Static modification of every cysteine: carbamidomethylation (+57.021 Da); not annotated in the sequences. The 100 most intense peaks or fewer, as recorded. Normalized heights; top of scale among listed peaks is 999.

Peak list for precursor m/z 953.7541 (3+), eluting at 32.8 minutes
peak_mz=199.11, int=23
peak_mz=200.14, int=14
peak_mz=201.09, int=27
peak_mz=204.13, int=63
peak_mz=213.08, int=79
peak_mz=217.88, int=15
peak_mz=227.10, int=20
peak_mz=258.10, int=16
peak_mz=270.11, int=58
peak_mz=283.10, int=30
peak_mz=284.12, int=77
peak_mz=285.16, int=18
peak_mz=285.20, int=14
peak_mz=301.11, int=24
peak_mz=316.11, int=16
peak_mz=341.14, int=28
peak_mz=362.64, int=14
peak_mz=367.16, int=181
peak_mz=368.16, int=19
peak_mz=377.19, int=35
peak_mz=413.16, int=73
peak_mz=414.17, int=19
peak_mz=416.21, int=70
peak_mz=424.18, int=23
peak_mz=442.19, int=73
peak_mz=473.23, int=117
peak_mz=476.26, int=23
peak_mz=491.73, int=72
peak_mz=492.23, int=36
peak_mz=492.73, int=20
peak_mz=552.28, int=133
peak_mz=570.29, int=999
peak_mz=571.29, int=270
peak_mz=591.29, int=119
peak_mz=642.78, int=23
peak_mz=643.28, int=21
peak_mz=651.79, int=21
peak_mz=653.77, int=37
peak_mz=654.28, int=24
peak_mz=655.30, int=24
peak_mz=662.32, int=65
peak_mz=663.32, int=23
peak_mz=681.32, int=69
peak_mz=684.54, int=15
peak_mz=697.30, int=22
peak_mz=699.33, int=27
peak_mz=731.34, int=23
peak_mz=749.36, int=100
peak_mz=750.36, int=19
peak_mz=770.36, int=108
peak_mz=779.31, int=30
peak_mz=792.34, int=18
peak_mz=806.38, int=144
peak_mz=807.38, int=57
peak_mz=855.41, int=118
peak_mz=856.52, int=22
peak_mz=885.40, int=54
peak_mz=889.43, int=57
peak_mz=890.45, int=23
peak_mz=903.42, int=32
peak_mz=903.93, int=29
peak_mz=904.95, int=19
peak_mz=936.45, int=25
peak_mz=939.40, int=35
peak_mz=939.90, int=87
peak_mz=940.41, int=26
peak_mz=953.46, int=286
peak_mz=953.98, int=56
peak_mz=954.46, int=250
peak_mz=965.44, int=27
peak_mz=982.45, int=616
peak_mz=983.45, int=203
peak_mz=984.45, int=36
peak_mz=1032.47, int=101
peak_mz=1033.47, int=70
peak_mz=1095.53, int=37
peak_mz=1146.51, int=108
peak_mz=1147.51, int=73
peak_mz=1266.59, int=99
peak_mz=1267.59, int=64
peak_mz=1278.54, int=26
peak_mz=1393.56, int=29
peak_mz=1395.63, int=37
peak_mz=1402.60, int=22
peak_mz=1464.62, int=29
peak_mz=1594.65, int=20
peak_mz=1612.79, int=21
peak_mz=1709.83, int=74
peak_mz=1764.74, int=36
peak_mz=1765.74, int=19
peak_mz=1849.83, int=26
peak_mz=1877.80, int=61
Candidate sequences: {"YGRVDASGPENCSAEGNLPDAEPGPDGK": "99%"}
PTMs: only the fixed ones | Theoretical neutral mass: 2858.2413 Da | Bond coverage: 22 of 27 | Organism: Phaeodactylum tricornutum | Observed mass: 2858.240 Da | Residues the ladder does not order: Y1-R3, G16-N17, P25-D26, G27-K28
Assignments: int. PE-CO at 199.11; int. AE at 201.09; y2 at 204.13; int. PE at 227.10; int. GPD at 270.11; int. EGN-H2O at 283.10; int. GPE at 284.12; int. EGN at 301.11; int. DAE at 316.11; int. PEN at 341.14; int. PGPD at 367.16; b3 at 377.19; int. PDAE at 413.16; int. PDAE M+1 at 414.17; y4 at 416.21; int. PGPDG at 424.18; y5 at 473.23; b4 at 476.26; y10^2 at 491.73; y10^2 M+1 at 492.23; y10^2 M+2 at 492.73; y6-H2O at 552.28; y6 at 570.29; y6 M+1 at 571.29; b5 at 591.29; b12^2 at 653.77; b12^2 M+1 at 654.28; b6 at 662.32; y7-H2O at 681.32; b13^2 at 697.30; y7 at 699.33; b7-H2O at 731.34; b7 at 749.36; b7 M+1 at 750.36; y8 at 770.36; b8 at 806.38; b8 M+1 at 807.38; y9 at 885.40; b9 at 903.42; b18^2 at 939.40; y10 at 982.45; y10 M+1 at 983.45; y10 M+2 at 984.45; b10 at 1032.47; b10 M+1 at 1033.47; y11 at 1095.53; b11 at 1146.51; b11 M+1 at 1147.51; y13 at 1266.59; y13 M+1 at 1267.59; b13 at 1393.56; y14 at 1395.63; b14 at 1464.62; b17 at 1764.74; b17 M+1 at 1765.74; b18 at 1877.80

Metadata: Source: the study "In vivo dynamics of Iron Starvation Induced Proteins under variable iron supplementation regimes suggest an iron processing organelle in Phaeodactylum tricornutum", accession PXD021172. The biological source of the sample is Phaeodactylum tricornutum. The sample: material: cells. The protease here was trypsin. MS/MS acquired on Q Exactive Plus.